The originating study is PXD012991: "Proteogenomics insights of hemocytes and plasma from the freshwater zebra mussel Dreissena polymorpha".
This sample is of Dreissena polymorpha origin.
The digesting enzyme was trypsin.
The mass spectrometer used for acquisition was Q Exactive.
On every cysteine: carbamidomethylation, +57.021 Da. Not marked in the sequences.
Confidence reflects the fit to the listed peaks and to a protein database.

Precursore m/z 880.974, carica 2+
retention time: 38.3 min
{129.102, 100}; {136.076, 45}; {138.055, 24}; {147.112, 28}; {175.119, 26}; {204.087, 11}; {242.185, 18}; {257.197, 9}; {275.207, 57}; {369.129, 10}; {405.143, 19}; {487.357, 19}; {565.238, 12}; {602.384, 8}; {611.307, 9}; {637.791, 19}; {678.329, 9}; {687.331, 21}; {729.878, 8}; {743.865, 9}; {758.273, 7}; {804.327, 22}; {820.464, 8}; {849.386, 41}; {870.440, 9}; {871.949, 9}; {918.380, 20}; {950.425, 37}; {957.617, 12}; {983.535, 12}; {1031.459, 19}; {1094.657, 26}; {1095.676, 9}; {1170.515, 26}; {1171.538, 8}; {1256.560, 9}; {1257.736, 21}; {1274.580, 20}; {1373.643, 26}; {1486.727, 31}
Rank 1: MGSEVYHNLKDVIKK, near certain, 99%
PTMs: none
Elemental formula: C78H129N21O23S
Theoretical neutral mass: 1759.9291 Da
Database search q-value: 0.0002
Source protein: Enolase (DPMN_159151, A0A9D4IQG2)
Neutral mass: 1759.933 Da
Stretches of unproven order: M1-E4
Marked peaks: y1-H2O 129.102; y2 275.207; immonium Y 136.076; b13 1486.727; y1 147.112; y9 1094.657; b12 1373.643; b7 804.327; y10 1257.736; b12++ 687.331; b11 1274.580; b8 918.380; y4 487.357; b9 1031.459; b4 405.143; b11++ 637.791; internal LK 242.185; y8 957.617; b12-H2O++ 678.329; b13++ 743.865; y2-H2O 257.197; b11-H2O 1256.560; y5 602.384